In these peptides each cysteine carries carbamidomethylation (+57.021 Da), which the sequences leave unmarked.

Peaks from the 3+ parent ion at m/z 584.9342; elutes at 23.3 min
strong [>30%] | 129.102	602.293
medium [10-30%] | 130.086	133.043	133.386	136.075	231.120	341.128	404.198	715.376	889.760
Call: KCM[+15.9949]TNCNLLPTCPK, probability 0.60 / something else, probability 0.40
Neutral mass: 1751.781 Da
Fragment matches:
129.10	y1-H2O+
130.09	y1-NH3+
133.04	C(cam) immonium
404.20	y3+
602.29	y5+
715.38	y6+

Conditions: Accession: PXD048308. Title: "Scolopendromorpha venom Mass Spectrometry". Whole venoms from individual scolopendromorph centipedes were digested with trypsin and analysed by LC-MS/MS to characterise venom protein composition. Each individual venom sample was injected in technical triplicate, with spiked E. coli protein standards for label-free quantification. Sample details: organism: Hemiscolopendra marginata; material: whole venom; extract: tryptic digest with spiked E. coli protein standards. The digesting enzyme was trypsin. The mass spectrometer used for acquisition was Q Exactive HF.